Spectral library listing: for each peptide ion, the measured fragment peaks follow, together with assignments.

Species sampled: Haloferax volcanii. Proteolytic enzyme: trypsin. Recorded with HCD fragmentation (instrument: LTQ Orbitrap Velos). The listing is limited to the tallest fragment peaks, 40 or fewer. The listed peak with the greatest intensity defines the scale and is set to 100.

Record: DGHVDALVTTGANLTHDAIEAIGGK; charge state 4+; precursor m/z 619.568
	110.071 / 34 [imm H]
	129.102 / 18 [y1-18]
	130.087 / 15 [y1-17]
	147.113 / 12 [y1]
	159.076 / 6 [int TG]
	175.109 / 10
	185.092 / 8
	185.165 / 28
	186.087 / 12 [int AN]
	204.135 / 18 [y2]
	243.110 / 9 [int GAN]
	257.124 / 14
	261.156 / 52 [y3]
	310.115 / 39 [b3]
	374.240 / 13 [y4]
	409.184 / 23 [b4]
	505.771 / 9 [y10^2+]
	506.207 / 7
	524.211 / 38 [b5]
	566.258 / 6
	567.255 / 11 [a6]
	574.319 / 11 [y6]
	595.248 / 100 [b6]
	637.273 / 6
	637.357 / 8
	680.338 / 16 [a7]
	708.332 / 70 [b7]
	733.882 / 12 [y15^2+]
	758.439 / 8 [y8]
	784.408 / 8 [y16^2+]
	807.401 / 15 [b8]
	873.471 / 14 [y9]
	881.421 / 6
	890.441 / 6 [b9-18]
	912.473 / 8
	1010.532 / 20 [y10]
	1093.534 / 8
	1096.603 / 11
	1111.572 / 14 [y11]
	1275.645 / 12
ID confidence: confident, 99%

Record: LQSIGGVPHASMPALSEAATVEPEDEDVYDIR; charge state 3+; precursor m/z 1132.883
	131.118 / 15
	173.129 / 10
	175.120 / 16 [y1]
	217.082 / 8 [int SE]
	235.119 / 8 [int PH]
	242.150 / 25 [b2]
	288.121 / 7 [int SEA]
	288.203 / 100 [y2]
	311.172 / 15 [b3-18]
	312.156 / 6 [b3-17]
	329.183 / 16 [b3]
	393.192 / 6
	506.216 / 7
	524.229 / 9 [int PHASM]
	566.292 / 10 [y4]
	586.201 / 12 [int PEDED]
	665.361 / 33 [y5]
	666.375 / 7
	692.314 / 9
	780.396 / 10 [y6]
	806.418 / 6
	909.433 / 23 [y7]
	1018.510 / 9
	1021.472 / 8
	1024.457 / 17 [y8]
	1105.519 / 7
	1153.503 / 10 [y9]
	1160.573 / 7 [b12-18]
	1178.600 / 13 [b12]
	1250.554 / 81 [y10]
	1252.588 / 9
	1346.698 / 6 [b14]
	1361.578 / 9 [y11-18]
	1379.604 / 34 [y11]
	1459.769 / 7 [b15]
	1460.788 / 7
	1478.672 / 15 [y12]
	1479.683 / 15 [y12 isotope]
	1579.714 / 16 [y13]
	1650.736 / 9 [y14]
ID confidence: confident, 99%

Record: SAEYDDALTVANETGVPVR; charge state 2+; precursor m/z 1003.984
	110.072 / 18
	131.081 / 23 [a2]
	136.076 / 43 [imm Y]
	137.023 / 17
	159.077 / 46 [b2]
	175.118 / 28 [y1]
	288.120 / 45 [b3]
	314.136 / 20
	354.216 / 33 [y3-17]
	371.240 / 64 [y3]
	390.131 / 20
	403.132 / 17
	628.384 / 40 [y6]
	757.412 / 17 [y7]
	871.464 / 22 [y8]
	903.825 / 17
	942.499 / 78 [y9]
	1041.566 / 66 [y10]
	1142.619 / 100 [y11]
	1217.012 / 17
	1255.707 / 57 [y12]
	1326.725 / 33 [y13]
	1556.790 / 23 [y15]
	1557.710 / 23
	1854.875 / 19
	1922.571 / 23
	1924.596 / 19
	1928.322 / 18
ID confidence: confident, 99%

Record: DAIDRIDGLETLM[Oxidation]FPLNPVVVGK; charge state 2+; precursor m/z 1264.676
	129.102 / 21 [y1-18]
	169.135 / 28 [int PV-28]
	183.148 / 18 [int PL-28]
	197.128 / 57 [int PV]
	204.134 / 47 [y2]
	211.144 / 20 [int PL]
	296.197 / 49 [int PVV]
	297.196 / 19
	303.203 / 61 [y3]
	311.172 / 32 [int NPV]
	324.969 / 24
	325.188 / 74 [int PLN]
	402.272 / 22 [y4]
	429.087 / 52
	472.255 / 19 [int FPLN]
	571.282 / 17 [b5]
	591.289 / 37 [b11-18^2+]
	598.392 / 42 [y6]
	600.301 / 27 [b11^2+]
	799.395 / 100 [b7]
	897.008 / 20
	969.496 / 27 [b9]
	1064.073 / 24
	1098.543 / 34 [b10]
	1099.526 / 17
	1147.573 / 24
	1181.591 / 18 [b11-18]
	1199.605 / 25 [b11]
	1312.683 / 28 [b12]
	1395.739 / 21
	1459.707 / 35 [b13]
	1514.765 / 45
	1515.794 / 37
	1542.798 / 27
	1578.796 / 33
	1579.763 / 21
	1606.765 / 43 [b14]
	1725.932 / 22
	1866.926 / 32
	1867.967 / 24
ID confidence: confident, 99%